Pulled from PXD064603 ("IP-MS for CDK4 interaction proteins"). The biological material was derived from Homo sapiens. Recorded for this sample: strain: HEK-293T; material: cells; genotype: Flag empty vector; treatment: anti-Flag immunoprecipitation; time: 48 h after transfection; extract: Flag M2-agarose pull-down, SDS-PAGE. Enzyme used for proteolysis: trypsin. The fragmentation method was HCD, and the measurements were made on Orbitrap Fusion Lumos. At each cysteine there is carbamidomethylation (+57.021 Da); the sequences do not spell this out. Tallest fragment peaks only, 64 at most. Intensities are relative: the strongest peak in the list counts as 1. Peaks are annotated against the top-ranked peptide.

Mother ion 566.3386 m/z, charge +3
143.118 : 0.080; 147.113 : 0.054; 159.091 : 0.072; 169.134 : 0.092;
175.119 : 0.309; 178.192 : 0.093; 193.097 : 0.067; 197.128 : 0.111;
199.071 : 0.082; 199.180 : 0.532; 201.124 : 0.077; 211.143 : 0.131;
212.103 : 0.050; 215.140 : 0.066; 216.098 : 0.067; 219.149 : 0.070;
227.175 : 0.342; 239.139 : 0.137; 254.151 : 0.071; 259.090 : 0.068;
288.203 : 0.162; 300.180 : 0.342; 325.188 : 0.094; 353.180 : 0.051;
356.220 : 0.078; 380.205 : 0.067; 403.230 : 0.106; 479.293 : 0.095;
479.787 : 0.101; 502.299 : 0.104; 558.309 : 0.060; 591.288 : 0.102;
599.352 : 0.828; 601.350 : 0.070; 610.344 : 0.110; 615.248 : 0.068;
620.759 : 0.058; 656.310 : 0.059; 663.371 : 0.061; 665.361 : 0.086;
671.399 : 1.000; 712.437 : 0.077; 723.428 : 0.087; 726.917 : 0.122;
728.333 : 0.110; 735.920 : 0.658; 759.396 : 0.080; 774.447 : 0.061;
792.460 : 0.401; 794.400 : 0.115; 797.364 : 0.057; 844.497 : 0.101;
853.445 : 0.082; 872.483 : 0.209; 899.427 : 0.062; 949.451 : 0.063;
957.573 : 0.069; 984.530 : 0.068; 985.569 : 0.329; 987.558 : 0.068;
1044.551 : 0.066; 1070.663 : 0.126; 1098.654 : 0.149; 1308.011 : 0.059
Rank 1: no peptide assigned
Measured neutral mass: 1695.994 Da